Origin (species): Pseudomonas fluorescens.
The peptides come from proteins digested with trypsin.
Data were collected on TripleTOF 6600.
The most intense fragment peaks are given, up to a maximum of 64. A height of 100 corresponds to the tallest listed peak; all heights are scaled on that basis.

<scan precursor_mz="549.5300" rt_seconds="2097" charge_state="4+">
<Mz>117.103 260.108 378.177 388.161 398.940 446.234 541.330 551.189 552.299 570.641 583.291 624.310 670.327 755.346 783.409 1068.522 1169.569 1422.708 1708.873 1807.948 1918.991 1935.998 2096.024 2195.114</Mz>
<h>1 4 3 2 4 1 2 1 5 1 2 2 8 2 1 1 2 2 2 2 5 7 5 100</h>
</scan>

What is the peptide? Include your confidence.
1. VC[Carbamidomethyl]QVTGKGPVTGNNISHANNK - 0.99

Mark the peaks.
446.234 = y4 | 583.291 = y5 +H | 670.327 = y6 +S | 783.409 = y7 +I | 1068.522 = y10 +GNN | 1169.569 = y11 +T | 1422.708 = y14 +GPV | 1708.873 = y17 +TGK | 1807.948 = y18 +V | 1935.998 = y19 +Q | 2096.024 = y20 +C[Carbamidomethyl] | 260.108 = b2 +VC[Carbamidomethyl] | 388.161 = b3 +Q | 1918.991 = y19-NH3

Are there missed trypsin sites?
The number of missed sites is 1: after K7.